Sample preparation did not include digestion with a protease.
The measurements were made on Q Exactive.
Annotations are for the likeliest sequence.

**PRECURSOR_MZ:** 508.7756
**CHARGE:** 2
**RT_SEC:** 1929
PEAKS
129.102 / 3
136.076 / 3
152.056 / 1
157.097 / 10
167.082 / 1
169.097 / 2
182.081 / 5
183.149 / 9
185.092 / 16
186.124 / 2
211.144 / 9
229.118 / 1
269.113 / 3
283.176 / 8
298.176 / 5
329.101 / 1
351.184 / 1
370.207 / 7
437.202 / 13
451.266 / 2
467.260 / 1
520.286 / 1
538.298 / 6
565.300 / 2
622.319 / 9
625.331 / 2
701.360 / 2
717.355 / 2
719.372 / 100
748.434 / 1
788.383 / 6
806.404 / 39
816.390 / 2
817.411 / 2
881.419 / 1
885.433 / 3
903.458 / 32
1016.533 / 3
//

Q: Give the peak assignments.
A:
* 719.372 = y7
* 806.404 = y8
* 903.458 = y9
* 185.092 = int PS
* 437.202 = y4
* 157.097 = int PS-CO
* 211.144 = b2
* 183.149 = a2
* 622.319 = y6
* 283.176 = int PGK
* 370.207 = int SPGK
* 538.298 = int PGKPAS
* 298.176 = b3
* 182.081 = y1
* 269.113 = y2
* 136.076 = imm(Y)
* 451.266 = int PGKPA
* 701.360 = y7-H2O
* 565.300 = y5
* 186.124 = int GK
* 169.097 = int PA
* 467.260 = int PSPGK
* 351.184 = y7-H2O²⁺
* 748.434 = b8
* 167.082 = int PS-H2O

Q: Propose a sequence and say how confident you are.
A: LPSPGKPASY
Confidence in the match: near certain, 99%